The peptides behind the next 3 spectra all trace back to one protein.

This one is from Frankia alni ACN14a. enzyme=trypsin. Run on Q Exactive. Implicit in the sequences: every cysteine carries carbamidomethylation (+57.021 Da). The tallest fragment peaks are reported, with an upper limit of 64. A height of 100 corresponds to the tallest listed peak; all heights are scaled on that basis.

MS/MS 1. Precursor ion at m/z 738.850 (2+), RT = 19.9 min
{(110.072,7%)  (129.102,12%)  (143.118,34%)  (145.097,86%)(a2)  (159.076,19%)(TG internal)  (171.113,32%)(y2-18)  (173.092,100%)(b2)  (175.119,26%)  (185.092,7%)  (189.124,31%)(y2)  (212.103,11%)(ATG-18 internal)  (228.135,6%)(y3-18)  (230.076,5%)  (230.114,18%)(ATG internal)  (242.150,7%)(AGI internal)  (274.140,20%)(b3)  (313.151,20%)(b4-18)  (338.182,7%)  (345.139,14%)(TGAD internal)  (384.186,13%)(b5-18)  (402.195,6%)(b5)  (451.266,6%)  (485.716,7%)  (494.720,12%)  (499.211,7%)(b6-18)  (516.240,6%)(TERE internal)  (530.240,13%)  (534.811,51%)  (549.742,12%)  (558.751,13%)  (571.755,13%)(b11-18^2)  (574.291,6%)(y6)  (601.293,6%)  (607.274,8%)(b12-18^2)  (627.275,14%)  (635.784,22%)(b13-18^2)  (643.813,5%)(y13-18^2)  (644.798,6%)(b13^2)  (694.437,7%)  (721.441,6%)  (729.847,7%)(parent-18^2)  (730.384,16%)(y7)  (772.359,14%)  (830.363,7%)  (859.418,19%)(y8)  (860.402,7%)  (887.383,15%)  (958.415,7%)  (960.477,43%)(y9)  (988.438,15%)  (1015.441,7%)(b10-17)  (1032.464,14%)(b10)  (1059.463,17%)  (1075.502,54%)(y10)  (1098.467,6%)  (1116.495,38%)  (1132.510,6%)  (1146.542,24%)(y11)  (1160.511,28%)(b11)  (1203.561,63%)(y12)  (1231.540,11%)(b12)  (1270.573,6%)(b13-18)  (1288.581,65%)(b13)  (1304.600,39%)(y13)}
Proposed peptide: TATGADTEREQAGIG 99%

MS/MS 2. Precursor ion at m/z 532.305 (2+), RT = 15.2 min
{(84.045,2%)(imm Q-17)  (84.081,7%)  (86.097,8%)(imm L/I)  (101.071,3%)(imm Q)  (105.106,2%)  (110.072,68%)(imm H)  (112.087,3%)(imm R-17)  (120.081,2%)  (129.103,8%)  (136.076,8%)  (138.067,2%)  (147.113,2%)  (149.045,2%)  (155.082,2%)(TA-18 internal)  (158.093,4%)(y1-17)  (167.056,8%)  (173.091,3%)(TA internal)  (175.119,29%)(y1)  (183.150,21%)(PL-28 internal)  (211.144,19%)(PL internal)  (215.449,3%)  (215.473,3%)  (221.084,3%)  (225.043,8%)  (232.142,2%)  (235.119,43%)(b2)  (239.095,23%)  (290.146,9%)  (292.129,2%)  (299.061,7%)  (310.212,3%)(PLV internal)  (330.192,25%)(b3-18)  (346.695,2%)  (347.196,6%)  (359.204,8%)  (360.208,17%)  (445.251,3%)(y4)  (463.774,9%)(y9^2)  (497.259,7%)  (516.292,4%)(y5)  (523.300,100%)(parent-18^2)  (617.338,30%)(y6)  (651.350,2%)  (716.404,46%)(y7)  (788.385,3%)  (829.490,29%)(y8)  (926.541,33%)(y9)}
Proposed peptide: HPLVTAAQAR 99%

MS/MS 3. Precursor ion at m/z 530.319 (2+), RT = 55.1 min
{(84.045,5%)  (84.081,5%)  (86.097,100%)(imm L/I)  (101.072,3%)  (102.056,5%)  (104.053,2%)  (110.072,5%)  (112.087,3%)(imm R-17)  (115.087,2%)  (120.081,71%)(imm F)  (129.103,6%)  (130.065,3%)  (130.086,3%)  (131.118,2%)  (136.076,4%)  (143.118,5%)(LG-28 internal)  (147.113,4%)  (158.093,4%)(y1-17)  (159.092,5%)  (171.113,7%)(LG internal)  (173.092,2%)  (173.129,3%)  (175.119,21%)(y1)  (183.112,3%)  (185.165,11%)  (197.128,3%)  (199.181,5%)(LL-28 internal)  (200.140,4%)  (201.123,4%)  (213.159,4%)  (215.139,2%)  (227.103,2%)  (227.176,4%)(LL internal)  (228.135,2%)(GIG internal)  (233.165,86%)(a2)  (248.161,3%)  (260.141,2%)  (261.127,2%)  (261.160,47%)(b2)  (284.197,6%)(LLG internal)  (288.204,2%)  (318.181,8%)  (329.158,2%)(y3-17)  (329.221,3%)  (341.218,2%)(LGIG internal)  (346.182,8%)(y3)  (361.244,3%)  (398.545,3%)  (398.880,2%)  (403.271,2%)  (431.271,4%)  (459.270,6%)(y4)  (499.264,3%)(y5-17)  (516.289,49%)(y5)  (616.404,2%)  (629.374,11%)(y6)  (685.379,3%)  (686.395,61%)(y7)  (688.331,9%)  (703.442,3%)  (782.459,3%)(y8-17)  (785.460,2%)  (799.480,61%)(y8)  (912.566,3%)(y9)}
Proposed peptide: FLLGIGLGNR 99%

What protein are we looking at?
Oxidoreductase (FRAAL5403, Q0RES0).

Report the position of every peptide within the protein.
HPLVTAAQAR (67-76), FLLGIGLGNR (86-95), TATGADTEREQAGIG (310-324).

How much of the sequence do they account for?
The covered part amounts to 35 of 324 residues (11%).